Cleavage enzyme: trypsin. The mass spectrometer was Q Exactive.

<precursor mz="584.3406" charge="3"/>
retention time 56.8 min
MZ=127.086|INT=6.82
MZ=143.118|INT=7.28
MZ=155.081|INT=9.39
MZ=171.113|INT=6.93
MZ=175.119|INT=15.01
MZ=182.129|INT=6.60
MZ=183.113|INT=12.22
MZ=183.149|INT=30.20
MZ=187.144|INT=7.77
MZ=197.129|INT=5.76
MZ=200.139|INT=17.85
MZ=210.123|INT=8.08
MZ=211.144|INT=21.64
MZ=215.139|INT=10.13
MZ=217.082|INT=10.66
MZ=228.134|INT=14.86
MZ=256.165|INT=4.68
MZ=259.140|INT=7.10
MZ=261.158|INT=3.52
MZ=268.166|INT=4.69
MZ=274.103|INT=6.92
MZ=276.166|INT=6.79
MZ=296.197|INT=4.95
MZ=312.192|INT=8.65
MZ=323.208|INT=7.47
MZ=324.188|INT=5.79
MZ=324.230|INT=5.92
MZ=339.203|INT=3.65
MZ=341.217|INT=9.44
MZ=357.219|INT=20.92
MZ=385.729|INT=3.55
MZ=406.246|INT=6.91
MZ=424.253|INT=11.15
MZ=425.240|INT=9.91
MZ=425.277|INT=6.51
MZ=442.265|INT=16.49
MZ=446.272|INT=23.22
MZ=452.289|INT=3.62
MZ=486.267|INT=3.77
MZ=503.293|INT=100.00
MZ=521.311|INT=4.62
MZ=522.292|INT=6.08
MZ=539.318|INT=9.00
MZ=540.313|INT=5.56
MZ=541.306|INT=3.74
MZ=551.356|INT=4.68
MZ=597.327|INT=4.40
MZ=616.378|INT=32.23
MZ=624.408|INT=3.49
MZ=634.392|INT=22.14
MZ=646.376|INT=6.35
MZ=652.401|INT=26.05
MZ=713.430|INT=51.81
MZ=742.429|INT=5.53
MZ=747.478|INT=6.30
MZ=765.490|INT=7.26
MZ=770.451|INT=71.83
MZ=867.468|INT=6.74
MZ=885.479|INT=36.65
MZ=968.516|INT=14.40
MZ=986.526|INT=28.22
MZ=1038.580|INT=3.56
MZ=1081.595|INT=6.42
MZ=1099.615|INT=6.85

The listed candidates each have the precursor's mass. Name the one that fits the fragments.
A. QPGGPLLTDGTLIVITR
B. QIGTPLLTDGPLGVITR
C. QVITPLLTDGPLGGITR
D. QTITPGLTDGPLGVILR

It's C: QVITPLLTDGPLGGITR.

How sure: high
Peak annotations: internal GP-CO at 127.086, internal LG-CO at 143.118, internal GP at 155.081, internal LG at 171.113, y1+ at 175.119, internal PL-CO at 183.149, internal IT-CO at 187.144, internal IT-H2O at 197.129, a2+ at 200.139, b2-H2O+ at 210.123, internal PL at 211.144, internal IT at 215.139, internal TD at 217.082, b2+ at 228.134, y2-NH3+ at 259.140, internal GPL at 268.166, internal TDG at 274.103, y2+ at 276.166, internal ITP at 312.192, b3-H2O+ at 323.208, b3-NH3+ at 324.188, internal PLL at 324.230, b3+ at 341.217, y7++ at 357.219, y8++ at 385.729, b4-H2O+ at 424.253, b4-NH3+ at 425.240, internal ITPL at 425.277, b4+ at 442.265, y4+ at 446.272, y5-NH3+ at 486.267, y5+ at 503.293, b5-H2O+ at 521.311, b5-NH3+ at 522.292, b5+ at 539.318, y11-H2O++ at 541.306, internal PLLTDG at 597.327, y6+ at 616.378, a6+ at 624.408, b6-H2O+ at 634.392, y13-H2O++ at 646.376, b6+ at 652.401, y7+ at 713.430, b7-H2O+ at 747.478, b7+ at 765.490, y8+ at 770.451, y9-H2O+ at 867.468, y9+ at 885.479, y10-H2O+ at 968.516, y10+ at 986.526, b10+ at 1038.580, y11-H2O+ at 1081.595, y11+ at 1099.615